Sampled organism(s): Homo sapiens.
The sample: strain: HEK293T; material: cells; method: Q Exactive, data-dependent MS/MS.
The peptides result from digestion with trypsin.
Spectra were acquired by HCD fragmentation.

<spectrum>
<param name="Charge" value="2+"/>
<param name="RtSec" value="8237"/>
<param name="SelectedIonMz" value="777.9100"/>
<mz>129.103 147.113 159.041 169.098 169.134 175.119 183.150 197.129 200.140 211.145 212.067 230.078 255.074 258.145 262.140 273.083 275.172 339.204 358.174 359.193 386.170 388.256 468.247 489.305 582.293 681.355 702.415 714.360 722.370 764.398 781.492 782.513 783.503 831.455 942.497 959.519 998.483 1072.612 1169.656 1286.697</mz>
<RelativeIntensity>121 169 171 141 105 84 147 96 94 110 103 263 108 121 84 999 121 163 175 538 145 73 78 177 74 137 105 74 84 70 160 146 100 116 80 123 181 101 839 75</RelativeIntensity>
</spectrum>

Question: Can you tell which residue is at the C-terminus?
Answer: Lysine [K].

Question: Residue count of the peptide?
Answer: Number of residues: 13.

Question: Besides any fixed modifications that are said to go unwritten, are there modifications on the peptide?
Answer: Yes, the peptide bears carbamylation on the N-terminus.

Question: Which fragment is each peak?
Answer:
- y1 +K, 147.113
- y2 +Q, 275.172
- y3 +I, 388.256
- y4 +T, 489.305
- y6 +NV, 702.415
- y7 +E, 831.455
- y8 +Q, 959.519
- y9 +L, 1072.612
- y10 +P, 1169.656
- b1 +[Carbamyl]-D, 159.041
- b2 +N, 273.083
- b3 +L, 386.170
- y1-H2O, 129.103
- y2-NH3, 258.145
- y8-NH3, 942.497
- b2-H2O, 255.074
- a3, 358.174
- int LP-CO, 183.150
- int LP, 211.145
- int PLQ, 339.204
- int PLQE, 468.247
- int PLQEN, 582.293
- int PLQENV, 681.355

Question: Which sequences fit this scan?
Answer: [Carbamyl]-DNLPLQENVTIQK (prob. 0.99)

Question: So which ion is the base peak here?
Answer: The peak at m/z 273.083 belongs to b2, i.e. the first 2 residues (DN), charge 1+.

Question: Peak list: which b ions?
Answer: b1, b2 and b3.